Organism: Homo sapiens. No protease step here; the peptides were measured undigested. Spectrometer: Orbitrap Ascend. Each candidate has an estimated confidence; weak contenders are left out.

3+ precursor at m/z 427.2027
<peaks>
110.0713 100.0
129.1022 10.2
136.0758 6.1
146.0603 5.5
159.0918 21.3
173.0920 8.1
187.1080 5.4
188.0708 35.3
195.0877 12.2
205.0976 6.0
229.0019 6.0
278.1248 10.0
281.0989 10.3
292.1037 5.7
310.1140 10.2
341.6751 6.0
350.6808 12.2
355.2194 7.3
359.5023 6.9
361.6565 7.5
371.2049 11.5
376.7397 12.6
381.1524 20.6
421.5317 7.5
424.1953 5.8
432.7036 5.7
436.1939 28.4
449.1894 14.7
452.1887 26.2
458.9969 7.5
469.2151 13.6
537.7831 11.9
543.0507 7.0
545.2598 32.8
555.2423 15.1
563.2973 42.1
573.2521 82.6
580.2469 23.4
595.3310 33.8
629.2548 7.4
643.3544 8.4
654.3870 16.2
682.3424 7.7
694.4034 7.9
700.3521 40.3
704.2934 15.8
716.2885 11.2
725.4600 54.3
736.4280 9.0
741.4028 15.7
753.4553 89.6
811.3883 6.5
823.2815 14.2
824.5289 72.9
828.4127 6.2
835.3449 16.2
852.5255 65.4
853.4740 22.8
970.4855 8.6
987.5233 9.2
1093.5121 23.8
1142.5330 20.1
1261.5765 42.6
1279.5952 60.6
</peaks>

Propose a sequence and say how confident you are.
- HGDAAQHTRTW - 99%

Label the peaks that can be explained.
205.0976  y(1)
563.2973  y(4)
700.3521  y(5)
350.6808  y(5)^2
828.4127  y(6)
970.4855  y(8)
1142.5330  y(10)
195.0877  b(2)
310.1140  b(3)
381.1524  b(4)
452.1887  b(5)
580.2469  b(6)
682.3424  y(5)-H2O
341.6751  y(5)-H2O^2
811.3883  y(6)-NH3
292.1037  b(3)-H2O
424.1953  a(5)
421.5317  prec-NH3^3
1279.5952  prec
110.0713  immonium H
159.0918  immonium W
Apparently also in the isolation window: HSGPGHMM/2 at m/z 427.18, with y(2) 281.0989, b(5) 436.1939, b(6) 573.2521, y(6) 629.2548, b(7) 704.2934, y(7) 716.2885